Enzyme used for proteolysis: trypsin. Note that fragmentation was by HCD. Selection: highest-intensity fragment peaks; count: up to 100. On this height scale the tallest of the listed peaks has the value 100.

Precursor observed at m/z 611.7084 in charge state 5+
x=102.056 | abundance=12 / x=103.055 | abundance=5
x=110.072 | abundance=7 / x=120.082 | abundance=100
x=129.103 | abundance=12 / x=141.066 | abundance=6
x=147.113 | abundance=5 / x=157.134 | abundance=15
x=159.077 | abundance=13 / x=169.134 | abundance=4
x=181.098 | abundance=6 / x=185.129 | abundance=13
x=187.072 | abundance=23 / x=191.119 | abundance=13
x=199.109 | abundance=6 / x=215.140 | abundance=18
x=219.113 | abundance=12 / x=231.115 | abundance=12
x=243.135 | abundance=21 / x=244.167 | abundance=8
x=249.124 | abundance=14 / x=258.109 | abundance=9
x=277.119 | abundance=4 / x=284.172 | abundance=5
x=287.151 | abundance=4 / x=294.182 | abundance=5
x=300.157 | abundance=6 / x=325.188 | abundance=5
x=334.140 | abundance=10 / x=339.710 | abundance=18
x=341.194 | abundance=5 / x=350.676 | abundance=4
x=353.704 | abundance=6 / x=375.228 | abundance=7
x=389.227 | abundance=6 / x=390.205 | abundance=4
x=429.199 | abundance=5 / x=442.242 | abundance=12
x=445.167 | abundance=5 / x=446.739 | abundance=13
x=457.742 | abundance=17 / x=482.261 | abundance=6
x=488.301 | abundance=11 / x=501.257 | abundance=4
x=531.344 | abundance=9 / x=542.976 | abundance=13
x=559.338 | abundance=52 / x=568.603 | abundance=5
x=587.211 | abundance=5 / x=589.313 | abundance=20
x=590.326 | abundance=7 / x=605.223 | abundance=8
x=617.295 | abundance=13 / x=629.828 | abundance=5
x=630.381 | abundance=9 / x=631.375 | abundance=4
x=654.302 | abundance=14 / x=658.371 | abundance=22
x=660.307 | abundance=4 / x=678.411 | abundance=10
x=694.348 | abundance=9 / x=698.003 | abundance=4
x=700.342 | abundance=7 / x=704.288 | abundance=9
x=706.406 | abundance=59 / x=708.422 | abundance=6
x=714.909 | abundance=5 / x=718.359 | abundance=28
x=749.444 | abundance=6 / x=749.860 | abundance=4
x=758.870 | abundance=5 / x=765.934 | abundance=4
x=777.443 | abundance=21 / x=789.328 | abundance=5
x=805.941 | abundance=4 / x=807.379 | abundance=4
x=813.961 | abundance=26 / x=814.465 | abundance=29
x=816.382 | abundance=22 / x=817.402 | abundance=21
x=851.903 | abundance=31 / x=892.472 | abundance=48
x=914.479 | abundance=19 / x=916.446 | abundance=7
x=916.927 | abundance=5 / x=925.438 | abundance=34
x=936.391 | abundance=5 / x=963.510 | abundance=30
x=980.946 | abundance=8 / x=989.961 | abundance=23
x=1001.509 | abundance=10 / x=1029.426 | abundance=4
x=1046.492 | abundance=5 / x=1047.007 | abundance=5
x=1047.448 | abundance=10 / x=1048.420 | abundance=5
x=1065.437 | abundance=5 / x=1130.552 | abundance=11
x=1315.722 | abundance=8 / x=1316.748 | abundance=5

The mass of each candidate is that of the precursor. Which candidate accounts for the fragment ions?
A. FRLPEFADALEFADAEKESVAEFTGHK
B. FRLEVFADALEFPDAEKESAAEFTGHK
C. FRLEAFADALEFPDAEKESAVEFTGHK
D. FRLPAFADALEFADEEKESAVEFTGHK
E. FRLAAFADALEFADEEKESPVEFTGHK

FRLAAFADALEFADEEKESPVEFTGHK, candidate E. b and y ion matches: 6 for A, 6 for B, 6 for C, 6 for D and 32 for E.

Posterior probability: 99%
Assigned peaks:
120.082	imm. F
706.406	b6
559.338	b5
892.472	b8
925.438	y16²⁺
851.903	y15²⁺
963.510	b9
718.359	y6
989.961	y17²⁺
187.072	int AD
816.382	y14²⁺
777.443	b7
243.135	int LE
589.313	y5
914.479	y8
215.140	int LE-CO
457.742	y8²⁺
157.134	int LA-CO
249.124	int FT
185.129	int LA
191.119	int AF-CO
617.295	y16³⁺
159.077	int TG
446.739	b8²⁺
219.113	int AF
442.242	y4
102.056	imm. E
231.115	int FT-H2O
129.103	y1-H2O
1130.552	y10
488.301	b4
334.140	int FAD
1001.509	y9
678.411	a6
258.109	int ADA
531.344	a5
694.348	y12²⁺
980.946	y17-H2O²⁺
110.072	imm. H
700.342	y6-H2O
389.227	b7²⁺
300.157	int DAL
141.066	int TG-H2O
482.261	b9²⁺
353.704	b6²⁺
749.444	a7
758.870	y13²⁺
629.828	y11²⁺
916.927	y16-NH3²⁺
147.113	y1
1046.492	y18²⁺
429.199	int DALE
284.172	y2
341.194	y3
501.257	y9²⁺
698.003	y18³⁺
807.379	y14-H2O²⁺
660.307	y17³⁺
350.676	y6-H2O²⁺
277.119	int EF
390.205	int LEF
287.151	b2-NH3
749.860	y13-H2O²⁺